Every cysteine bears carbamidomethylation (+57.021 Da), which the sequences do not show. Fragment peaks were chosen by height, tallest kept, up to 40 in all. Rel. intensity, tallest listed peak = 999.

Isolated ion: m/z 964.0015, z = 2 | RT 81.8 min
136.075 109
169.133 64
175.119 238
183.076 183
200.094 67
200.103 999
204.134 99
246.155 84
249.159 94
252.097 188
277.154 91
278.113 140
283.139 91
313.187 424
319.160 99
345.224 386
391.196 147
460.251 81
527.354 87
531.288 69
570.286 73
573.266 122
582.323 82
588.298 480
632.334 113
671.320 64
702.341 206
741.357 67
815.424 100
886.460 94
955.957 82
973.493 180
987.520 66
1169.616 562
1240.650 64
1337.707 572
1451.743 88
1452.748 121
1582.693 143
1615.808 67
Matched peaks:
m/z 200.10: b2
m/z 1337.71: y14
m/z 1169.62: y12
m/z 588.30: y6
m/z 313.19: b3
m/z 702.34: y7
m/z 183.08: b2-NH3
m/z 973.49: y10
m/z 391.20: internal IYN
m/z 278.11: internal YN
m/z 573.27: b5-NH3
m/z 1452.75: y15 isotope
m/z 136.08: Y immonium
m/z 815.42: y8
m/z 204.13: y2
m/z 319.16: y3
m/z 249.16: internal IY-CO
m/z 886.46: y9
m/z 283.14: internal NPA
m/z 277.15: internal IY
m/z 1451.74: y15
m/z 582.32: internal PVSALN
m/z 570.29: y6-H2O
m/z 741.36: b7-NH3
m/z 1240.65: y13
Leading candidate: AQIYNPAPVSALNPTADGK, very strong
PTMs: none
Elemental formula: C85H135N23O28
Monoisotopic mass: 1925.9847 Da
Error: +1.9 ppm
Share of listed intensity explained: 75%
Cleavages seen: 13 of 18
Source protein: Dimethylglycine dehydrogenase, mitochondrial (dmgdh, A0A8C4DC00)
Cleavage: one end was not made by the enzyme
Residues the ladder does not order: A1-Q2, P8-V9, P14-A16, G18-K19

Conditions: The sample material stems from Dicentrarchus labrax. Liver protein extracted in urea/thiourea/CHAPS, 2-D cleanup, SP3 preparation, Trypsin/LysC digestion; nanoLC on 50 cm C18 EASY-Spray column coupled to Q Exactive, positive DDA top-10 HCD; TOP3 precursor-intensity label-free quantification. Sample details: material: liver; time: 85 days of feeding. Proteins were subjected to digestion with trypsin. Acquisition was done on Q Exactive.